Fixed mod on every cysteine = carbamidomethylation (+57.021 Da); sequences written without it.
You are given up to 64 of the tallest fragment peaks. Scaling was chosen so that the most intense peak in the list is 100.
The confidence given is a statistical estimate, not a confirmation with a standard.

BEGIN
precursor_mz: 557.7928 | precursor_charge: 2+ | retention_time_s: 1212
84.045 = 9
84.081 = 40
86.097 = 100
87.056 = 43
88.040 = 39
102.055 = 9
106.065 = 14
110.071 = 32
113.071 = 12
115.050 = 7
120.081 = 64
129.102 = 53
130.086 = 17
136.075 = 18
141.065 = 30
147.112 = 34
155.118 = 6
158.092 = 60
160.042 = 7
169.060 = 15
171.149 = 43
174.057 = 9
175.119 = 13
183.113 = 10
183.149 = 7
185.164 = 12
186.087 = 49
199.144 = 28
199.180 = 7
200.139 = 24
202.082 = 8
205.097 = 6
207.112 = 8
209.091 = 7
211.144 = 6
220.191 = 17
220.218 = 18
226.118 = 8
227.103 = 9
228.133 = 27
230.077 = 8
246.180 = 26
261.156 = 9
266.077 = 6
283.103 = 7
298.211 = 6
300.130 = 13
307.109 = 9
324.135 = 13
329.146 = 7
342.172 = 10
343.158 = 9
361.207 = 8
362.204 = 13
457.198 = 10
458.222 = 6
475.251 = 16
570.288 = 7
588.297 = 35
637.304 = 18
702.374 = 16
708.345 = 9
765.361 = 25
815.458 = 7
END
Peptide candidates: {"NANININDVK": "90%"}
Chemical formula: C46H79N15O17
Monoisotopic mass: 1113.5778 Da
Precursor error: -6.1 ppm
Backbone bonds with an ion: 7 of 9
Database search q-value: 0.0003
Protein's organism: Plasmodium falciparum
Order taken from the database: N1-A2, N5-I6
Peak identities: 84.081 (immonium K-NH3), 86.097 (immonium L/I), 87.056 (a1), 88.040 (immonium D), 129.102 (y1-H2O), 130.086 (y1-NH3), 147.112 (y1), 158.092 (a2), 169.060 (b2-NH3), 186.087 (b2), 246.180 (y2), 283.103 (b3-NH3), 300.130 (b3), 329.146 (internal NDV), 343.158 (internal IND), 361.207 (y3), 458.222 (y4-NH3), 475.251 (y4), 702.374 (y6), 815.458 (y7)

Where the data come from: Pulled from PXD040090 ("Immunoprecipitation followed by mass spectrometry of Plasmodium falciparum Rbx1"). Biological source: Plasmodium falciparum 3D7. Digestion protease: trypsin. Data were collected with HCD fragmentation on Q Exactive HF.